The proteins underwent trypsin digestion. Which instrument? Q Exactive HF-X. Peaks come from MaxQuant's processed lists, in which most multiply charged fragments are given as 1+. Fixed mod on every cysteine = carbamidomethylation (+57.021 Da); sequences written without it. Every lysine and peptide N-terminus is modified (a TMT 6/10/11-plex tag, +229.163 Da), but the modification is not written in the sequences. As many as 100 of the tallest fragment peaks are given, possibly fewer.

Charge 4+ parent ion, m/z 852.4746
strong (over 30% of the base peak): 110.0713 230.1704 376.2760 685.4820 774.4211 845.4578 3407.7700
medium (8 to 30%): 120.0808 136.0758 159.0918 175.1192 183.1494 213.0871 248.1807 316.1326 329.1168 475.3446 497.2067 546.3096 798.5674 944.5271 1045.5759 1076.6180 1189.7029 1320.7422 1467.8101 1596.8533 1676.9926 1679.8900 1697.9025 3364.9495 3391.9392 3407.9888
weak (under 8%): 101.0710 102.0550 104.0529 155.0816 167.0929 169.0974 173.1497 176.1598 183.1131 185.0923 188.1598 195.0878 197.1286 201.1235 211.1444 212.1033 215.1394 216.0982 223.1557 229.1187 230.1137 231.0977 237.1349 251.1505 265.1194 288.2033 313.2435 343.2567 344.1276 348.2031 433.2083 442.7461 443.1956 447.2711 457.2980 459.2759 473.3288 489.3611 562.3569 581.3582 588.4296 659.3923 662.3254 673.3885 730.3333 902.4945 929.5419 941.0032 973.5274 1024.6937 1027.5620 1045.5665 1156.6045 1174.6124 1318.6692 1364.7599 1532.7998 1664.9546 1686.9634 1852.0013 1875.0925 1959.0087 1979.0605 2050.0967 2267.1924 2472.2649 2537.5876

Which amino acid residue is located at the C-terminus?
Lysine, symbol K.

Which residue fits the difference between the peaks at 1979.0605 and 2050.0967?
Measured gap 71.0362 versus residue mass 71.0371: a match to alanine (A).

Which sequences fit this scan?
TGASIDAVTESGLTPLHVASFMGHLPIVK, probability 0.99

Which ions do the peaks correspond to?
y1 at 376.2760, y2 at 475.3446, y3 at 588.4296, y4 at 685.4820, y5 at 798.5674, y13 at 1664.9546, y15 at 1875.0925, b3 at 459.2759, b4 at 546.3096, b5 at 659.3923, b6 at 774.4211, b7 at 845.4578, b8 at 944.5271, b9 at 1045.5759, b10 at 1174.6124, b12 at 1318.6692, b14 at 1532.7998, b18 at 1979.0605, b19 at 2050.0967, b23 at 2472.2649, y15-NH3^2 at 929.5419, b9-H2O at 1027.5620, b10-H2O at 1156.6045, internal GH-CO at 167.0929, internal SI-H2O at 183.1131, internal PL-CO at 183.1494, internal GH at 195.0878, internal LT-H2O at 197.1286, internal SI at 201.1235, internal PL at 211.1444, internal TE-H2O at 213.0871, internal LT at 215.1394, internal GAS at 216.0982, internal LH-CO at 223.1557, internal ID at 229.1187, internal TE at 231.0977, internal HV at 237.1349, internal LH at 251.1505, internal PLH at 348.2031, internal PLHV at 447.2711, imm. E at 102.0550, imm. M at 104.0529, imm. H at 110.0713, imm. F at 120.0808, intact tag at 230.1704

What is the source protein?
Ankyrin-1 (ANK1, P16157), residues 393 to 421.